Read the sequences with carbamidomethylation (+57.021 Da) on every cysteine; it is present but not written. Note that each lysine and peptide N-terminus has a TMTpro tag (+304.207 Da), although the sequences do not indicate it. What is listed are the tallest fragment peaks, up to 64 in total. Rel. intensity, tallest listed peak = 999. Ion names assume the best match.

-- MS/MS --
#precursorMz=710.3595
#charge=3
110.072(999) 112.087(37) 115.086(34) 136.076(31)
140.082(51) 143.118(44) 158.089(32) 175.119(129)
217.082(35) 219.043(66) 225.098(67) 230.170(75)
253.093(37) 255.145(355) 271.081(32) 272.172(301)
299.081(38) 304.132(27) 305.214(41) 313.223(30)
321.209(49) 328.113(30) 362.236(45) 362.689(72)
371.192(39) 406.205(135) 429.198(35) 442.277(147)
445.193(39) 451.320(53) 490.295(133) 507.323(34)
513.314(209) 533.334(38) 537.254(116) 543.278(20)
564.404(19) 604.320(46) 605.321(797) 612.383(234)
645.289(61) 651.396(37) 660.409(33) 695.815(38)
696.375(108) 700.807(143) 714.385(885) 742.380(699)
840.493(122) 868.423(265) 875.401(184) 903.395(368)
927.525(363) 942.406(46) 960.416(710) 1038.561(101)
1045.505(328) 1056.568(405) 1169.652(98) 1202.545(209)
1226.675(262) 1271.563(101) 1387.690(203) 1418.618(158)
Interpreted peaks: none
Peptide: unidentified
Neutral mass: 2128.057 Da

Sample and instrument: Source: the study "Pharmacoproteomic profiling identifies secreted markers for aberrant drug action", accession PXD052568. Taxonomy: Homo sapiens. Experimental condition: strain: HepaRG. The protease used was trypsin.